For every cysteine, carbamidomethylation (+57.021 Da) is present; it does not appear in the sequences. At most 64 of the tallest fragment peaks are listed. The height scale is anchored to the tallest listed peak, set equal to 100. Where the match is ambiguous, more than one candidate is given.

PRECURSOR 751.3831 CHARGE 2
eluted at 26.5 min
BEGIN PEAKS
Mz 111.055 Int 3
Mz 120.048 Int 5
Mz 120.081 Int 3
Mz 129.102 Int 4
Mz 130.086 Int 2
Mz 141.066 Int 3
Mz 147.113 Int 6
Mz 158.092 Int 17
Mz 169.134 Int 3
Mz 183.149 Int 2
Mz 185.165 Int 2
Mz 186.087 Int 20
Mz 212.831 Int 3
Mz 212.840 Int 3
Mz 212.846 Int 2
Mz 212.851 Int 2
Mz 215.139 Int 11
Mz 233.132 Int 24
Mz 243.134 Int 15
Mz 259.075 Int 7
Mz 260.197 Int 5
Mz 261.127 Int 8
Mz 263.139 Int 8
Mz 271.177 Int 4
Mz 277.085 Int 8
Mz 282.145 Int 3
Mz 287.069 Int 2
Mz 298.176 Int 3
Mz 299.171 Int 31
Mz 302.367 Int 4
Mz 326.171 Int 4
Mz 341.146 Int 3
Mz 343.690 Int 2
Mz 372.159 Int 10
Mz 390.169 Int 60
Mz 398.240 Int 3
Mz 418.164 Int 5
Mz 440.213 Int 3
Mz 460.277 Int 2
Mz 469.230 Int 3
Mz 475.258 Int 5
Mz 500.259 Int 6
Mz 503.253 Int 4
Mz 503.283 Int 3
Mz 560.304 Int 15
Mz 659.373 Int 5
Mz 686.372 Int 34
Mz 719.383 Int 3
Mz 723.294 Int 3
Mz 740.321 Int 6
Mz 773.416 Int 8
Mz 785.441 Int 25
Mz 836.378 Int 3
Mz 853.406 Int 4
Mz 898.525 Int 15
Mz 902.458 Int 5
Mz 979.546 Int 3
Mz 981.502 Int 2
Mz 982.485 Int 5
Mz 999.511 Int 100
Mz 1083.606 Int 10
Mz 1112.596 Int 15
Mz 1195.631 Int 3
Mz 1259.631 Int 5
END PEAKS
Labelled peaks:
ion	m/z
y1	147.113
y2	260.197
y4	503.283
y5	560.304
y6	659.373
y7	773.416
y8	902.458
y9	999.511
y9++	500.259
y10	1112.596
y11	1259.631
b2	243.134
b3	390.169
b4	503.253
y1-H2O	129.102
y1-NH3	130.086
y9-H2O	981.502
y9-NH3	982.485
y11-CH4SO	1195.631
b3-CH4SO	326.171
b3-H2O	372.159
a2	215.139
a4	475.258
parent-CH4SO++	719.383
internal M(+15.99)L-CO	233.132
internal EM(+15.99)-H2O	259.075
internal M(+15.99)L	261.127
internal EM(+15.99)	277.085
internal PEN	341.146
internal PENV	440.213
Rank 1: IEM(+15.99)LPENVGNEIK [near certain, 99%]
Modifications: oxidation on M3
Elemental formula: C64H108N16O23S
Precursor mass error: +1.5 ppm
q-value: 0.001
From protein: Large ribosomal subunit protein bL21 (rplU, Q5ZS68)
Protein's organism: Legionella pneumophila
Neutral mass: 1500.752 Da
Stretches of unproven order: I1-E2, N10-E11

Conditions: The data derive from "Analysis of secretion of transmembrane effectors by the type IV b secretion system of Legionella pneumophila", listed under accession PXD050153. The sample is from Legionella pneumophila. Digestion of the proteins employed trypsin. Fragmentation: HCD; instrument: Q Exactive.